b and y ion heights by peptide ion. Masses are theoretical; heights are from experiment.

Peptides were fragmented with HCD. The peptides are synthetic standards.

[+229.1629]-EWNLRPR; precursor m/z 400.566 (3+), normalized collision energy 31
m/z: 136.5895 Int.: 110 [y2²⁺]
m/z: 175.1190 Int.: 380 [y1]
m/z: 214.6400 Int.: 20 [y3²⁺]
m/z: 271.1821 Int.: 130 [y4²⁺]
m/z: 272.1717 Int.: 1000 [y2]
m/z: 328.2036 Int.: 40 [y5²⁺]
m/z: 359.2128 Int.: 540 [b1]
m/z: 421.2432 Int.: 580 [y6²⁺]
m/z: 428.2728 Int.: 30 [y3]
m/z: 464.7637 Int.: 190 [b5²⁺]
m/z: 513.2901 Int.: 140 [b6²⁺]
m/z: 541.3569 Int.: 30 [y4]
m/z: 545.2921 Int.: 320 [b2]
m/z: 655.3998 Int.: 40 [y5]
m/z: 659.3350 Int.: 450 [b3]
m/z: 772.4191 Int.: 180 [b4]
m/z: 841.4791 Int.: 30 [y6]

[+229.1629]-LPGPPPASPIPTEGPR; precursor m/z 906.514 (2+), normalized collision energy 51
m/z: 175.1190 Int.: 540 [y1]
m/z: 272.1717 Int.: 180 [y2]
m/z: 329.1932 Int.: 1000 [y3]
m/z: 343.2543 Int.: 960 [b1]
m/z: 440.3070 Int.: 170 [b2]
m/z: 497.3285 Int.: 700 [b3]
m/z: 559.2834 Int.: 60 [y5]
m/z: 594.3813 Int.: 40 [b4]
m/z: 656.3362 Int.: 420 [y6]
m/z: 769.4203 Int.: 40 [y7]
m/z: 866.4730 Int.: 230 [y8]
m/z: 953.5051 Int.: 90 [y9]
m/z: 1024.5422 Int.: 90 [y10]
m/z: 1121.5950 Int.: 130 [y11]
m/z: 1218.6477 Int.: 50 [y12]
m/z: 1469.7747 Int.: 10 [y15]

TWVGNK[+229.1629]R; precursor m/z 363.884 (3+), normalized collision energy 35
m/z: 175.1190 Int.: 260 [y1]
m/z: 266.6920 Int.: 20 [y2²⁺]
m/z: 288.1343 Int.: 90 [b2]
m/z: 323.7135 Int.: 20 [y3²⁺]
m/z: 352.2242 Int.: 300 [y4²⁺]
m/z: 401.7585 Int.: 1000 [y5²⁺]
m/z: 494.7981 Int.: 200 [y6²⁺]
m/z: 703.4412 Int.: 30 [y4]

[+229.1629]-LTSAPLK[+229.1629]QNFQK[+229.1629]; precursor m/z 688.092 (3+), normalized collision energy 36
m/z: 343.2543 Int.: 700 [b1]
m/z: 376.2757 Int.: 500 [y1]
m/z: 444.3019 Int.: 300 [b2]
m/z: 504.3343 Int.: 300 [y2]
m/z: 531.3340 Int.: 400 [b3]
m/z: 585.3865 Int.: 500 [b7²⁺]
m/z: 602.3711 Int.: 700 [b4]
m/z: 625.8847 Int.: 200 [y6²⁺]
m/z: 649.4158 Int.: 300 [b8²⁺]
m/z: 651.4027 Int.: 400 [y3]
m/z: 706.4373 Int.: 400 [b9²⁺]
m/z: 730.9531 Int.: 1000 [y8²⁺]
m/z: 765.4457 Int.: 400 [y4]
m/z: 766.4717 Int.: 500 [y9²⁺]
m/z: 779.9715 Int.: 200 [b10²⁺]
m/z: 809.9877 Int.: 400 [y10²⁺]
m/z: 812.5079 Int.: 200 [b6]
m/z: 844.0008 Int.: 200 [b11²⁺]
m/z: 860.5115 Int.: 900 [y11²⁺]
m/z: 893.5042 Int.: 400 [y5]
m/z: 1460.8989 Int.: 200 [y8]

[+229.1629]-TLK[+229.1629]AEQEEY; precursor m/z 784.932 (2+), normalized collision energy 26
m/z: 182.0812 Int.: 20 [y1]
m/z: 331.2179 Int.: 50 [b1]
m/z: 436.8021 Int.: 40 [b4²⁺]
m/z: 444.3019 Int.: 40 [b2]
m/z: 501.3234 Int.: 200 [b5²⁺]
m/z: 565.3527 Int.: 190 [b6²⁺]
m/z: 568.2249 Int.: 20 [y4]
m/z: 629.8740 Int.: 450 [b7²⁺]
m/z: 694.3953 Int.: 1000 [b8²⁺]
m/z: 768.3046 Int.: 10 [y6]
m/z: 801.5599 Int.: 40 [b3]
m/z: 872.5970 Int.: 20 [b4]
m/z: 1001.6395 Int.: 50 [b5]
m/z: 1125.5625 Int.: 50 [y7]
m/z: 1238.6466 Int.: 60 [y8]
m/z: 1258.7407 Int.: 20 [b7]

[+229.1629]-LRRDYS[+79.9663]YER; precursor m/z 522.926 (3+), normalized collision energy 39
m/z: 175.1190 Int.: 1000 [y1]
m/z: 250.1813 Int.: 80 [b2²⁺]
m/z: 304.1616 Int.: 80 [y2]
m/z: 328.2319 Int.: 560 [b3²⁺]
m/z: 343.2543 Int.: 80 [b1]
m/z: 385.7454 Int.: 260 [b4²⁺]
m/z: 467.2249 Int.: 190 [y3]
m/z: 467.2770 Int.: 60 [b5²⁺]
m/z: 499.3554 Int.: 140 [b2]

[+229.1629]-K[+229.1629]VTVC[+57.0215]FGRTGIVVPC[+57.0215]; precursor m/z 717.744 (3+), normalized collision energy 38
m/z: 179.0485 Int.: 440 [y1]
m/z: 276.1013 Int.: 1000 [y2]
m/z: 294.2177 Int.: 50 [b1²⁺]
m/z: 343.7519 Int.: 20 [b2²⁺]
m/z: 375.1697 Int.: 30 [y3]
m/z: 394.2757 Int.: 70 [b3²⁺]
m/z: 443.8099 Int.: 30 [b4²⁺]
m/z: 523.8253 Int.: 40 [b5²⁺]
m/z: 587.4281 Int.: 50 [b1]
m/z: 597.3595 Int.: 20 [b6²⁺]
m/z: 686.4965 Int.: 10 [b2]
m/z: 703.9208 Int.: 30 [b8²⁺]
m/z: 782.9553 Int.: 120 [b10²⁺]
m/z: 787.5442 Int.: 20 [b3]
m/z: 839.4974 Int.: 520 [b11²⁺]
m/z: 886.6126 Int.: 10 [b4]
m/z: 889.0316 Int.: 510 [b12²⁺]
m/z: 938.5658 Int.: 110 [b13²⁺]
m/z: 958.5139 Int.: 20 [y9]
m/z: 1105.5823 Int.: 20 [y10]
m/z: 1265.6129 Int.: 20 [y11]

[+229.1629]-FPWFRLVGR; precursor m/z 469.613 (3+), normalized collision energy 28
m/z: 175.1190 Int.: 340 [y1]
m/z: 232.1404 Int.: 250 [y2]
m/z: 331.2088 Int.: 400 [y3]
m/z: 374.2348 Int.: 110 [y6²⁺]
m/z: 377.2386 Int.: 710 [b1]
m/z: 444.2929 Int.: 900 [y4]
m/z: 474.2914 Int.: 100 [b2]
m/z: 482.2737 Int.: 1000 [b5²⁺]
m/z: 515.8009 Int.: 890 [y8²⁺]
m/z: 538.8158 Int.: 190 [b6²⁺]
m/z: 588.3500 Int.: 540 [b7²⁺]
m/z: 616.8607 Int.: 790 [b8²⁺]
m/z: 660.3707 Int.: 740 [b3]
m/z: 807.4391 Int.: 70 [b4]

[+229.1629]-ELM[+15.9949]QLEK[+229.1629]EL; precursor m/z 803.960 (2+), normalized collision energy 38
m/z: 359.2128 Int.: 1000 [b1]
m/z: 472.2969 Int.: 510 [b2]
m/z: 618.4024 Int.: 470 [y3]
m/z: 619.3323 Int.: 70 [b3]
m/z: 673.8914 Int.: 110 [b7²⁺]
m/z: 738.4127 Int.: 150 [b8²⁺]
m/z: 747.4450 Int.: 480 [y4]
m/z: 860.5291 Int.: 250 [y5]
m/z: 988.5876 Int.: 180 [y6]
m/z: 989.5175 Int.: 80 [b6]
m/z: 1135.6230 Int.: 20 [y7]
m/z: 1248.7070 Int.: 30 [y8]

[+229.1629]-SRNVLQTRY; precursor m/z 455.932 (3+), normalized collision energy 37
m/z: 182.0812 Int.: 122 [y1]
m/z: 237.1553 Int.: 490 [b2²⁺]
m/z: 294.1768 Int.: 306 [b3²⁺]
m/z: 317.2022 Int.: 61 [b1]
m/z: 338.1823 Int.: 61 [y2]
m/z: 343.7110 Int.: 204 [b4²⁺]
m/z: 400.2530 Int.: 469 [b5²⁺]
m/z: 439.2299 Int.: 286 [y3]
m/z: 464.2823 Int.: 592 [b6²⁺]
m/z: 514.8062 Int.: 306 [b7²⁺]
m/z: 525.2961 Int.: 163 [y8²⁺]
m/z: 567.2885 Int.: 1000 [y4]
m/z: 680.3726 Int.: 796 [y5]
m/z: 686.4147 Int.: 82 [b4]
m/z: 779.4410 Int.: 265 [y6]
m/z: 799.4988 Int.: 61 [b5]
m/z: 893.4839 Int.: 224 [y7]

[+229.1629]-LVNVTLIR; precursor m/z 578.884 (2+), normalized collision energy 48
m/z: 175.1190 Int.: 1000 [y1]
m/z: 288.2030 Int.: 120 [y2]
m/z: 343.2543 Int.: 560 [b1]
m/z: 401.2871 Int.: 70 [y3]
m/z: 442.3227 Int.: 300 [b2]
m/z: 502.3347 Int.: 50 [y4]
m/z: 556.3656 Int.: 650 [b3]
m/z: 601.4032 Int.: 40 [y5]
m/z: 655.4340 Int.: 230 [b4]
m/z: 715.4461 Int.: 50 [y6]
m/z: 756.4817 Int.: 160 [b5]
m/z: 814.5145 Int.: 70 [y7]
m/z: 869.5658 Int.: 20 [b6]

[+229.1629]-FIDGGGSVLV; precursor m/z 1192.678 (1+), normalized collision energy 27
m/z: 377.2386 Int.: 160 [b1]
m/z: 490.3227 Int.: 240 [b2]
m/z: 605.3496 Int.: 1000 [b3]
m/z: 662.3711 Int.: 100 [b4]
m/z: 719.3926 Int.: 120 [b5]
m/z: 776.4140 Int.: 130 [b6]
m/z: 816.4462 Int.: 30 [y9]
m/z: 863.4460 Int.: 360 [b7]
m/z: 962.5145 Int.: 720 [b8]
m/z: 1075.5985 Int.: 710 [b9]